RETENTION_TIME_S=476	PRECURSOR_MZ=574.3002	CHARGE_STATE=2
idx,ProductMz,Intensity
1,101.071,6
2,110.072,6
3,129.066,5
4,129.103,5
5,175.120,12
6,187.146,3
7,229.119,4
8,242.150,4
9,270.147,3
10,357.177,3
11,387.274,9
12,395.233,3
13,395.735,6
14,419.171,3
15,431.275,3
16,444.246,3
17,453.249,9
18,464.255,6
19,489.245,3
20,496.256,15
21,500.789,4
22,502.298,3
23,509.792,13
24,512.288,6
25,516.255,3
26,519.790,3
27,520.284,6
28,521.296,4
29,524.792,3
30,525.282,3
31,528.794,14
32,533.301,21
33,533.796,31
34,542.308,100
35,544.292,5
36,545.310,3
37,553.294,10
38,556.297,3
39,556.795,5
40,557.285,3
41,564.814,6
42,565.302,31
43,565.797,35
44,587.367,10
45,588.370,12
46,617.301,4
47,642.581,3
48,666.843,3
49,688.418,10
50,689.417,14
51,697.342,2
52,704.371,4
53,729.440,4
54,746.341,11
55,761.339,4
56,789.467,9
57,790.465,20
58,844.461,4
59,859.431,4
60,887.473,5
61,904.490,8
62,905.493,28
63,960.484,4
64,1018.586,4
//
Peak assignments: 175.120 y1 | 387.274 y3 | 419.171 b3 | 500.789 y8++ | 502.298 y4 | 542.308 parent-CH4SO++ | 565.302 parent-H2O++ | 565.797 parent-NH3++ | 697.342 b6-CH4SO | 729.440 y6 | 761.339 b6 | 844.461 y7
Best candidate: M(+15.99)RDARDVLR (90%)
Modifications: oxidation on M1
Chemical formula: C45H82N18O15S
Error: -6.0 ppm
Intensity explained: 36%
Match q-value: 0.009
Source protein: Large ribosomal subunit protein uL23 (rplW, A0A8S0VVV5)
Position in protein: 1-9
Organism: Acididesulfobacillus acetoxydans
Measured neutral mass: 1146.586 Da
Order not shown by the fragments: A4-R5, V7-L8
Probable co-eluting peptide: GALDTTGVQKR [z=2] - 129.066 b2 | 242.150 b3 | 357.177 b4 | 431.275 y3 | 587.367 y5 | 688.418 y6 | 904.490 y8

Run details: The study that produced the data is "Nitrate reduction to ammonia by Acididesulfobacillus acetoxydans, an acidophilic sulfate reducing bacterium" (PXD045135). Sampled organism(s): Acididesulfobacillus acetoxydans. Sample conditions: strain: DSM 29876; material: cells; medium: anoxic basal medium with glycerol and yeast extract; time: mid-exponential phase; treatment: sulfate as electron acceptor (20 mM sulfate). Proteolytic enzyme: trypsin. Measured on Orbitrap Exploris 480 (HCD).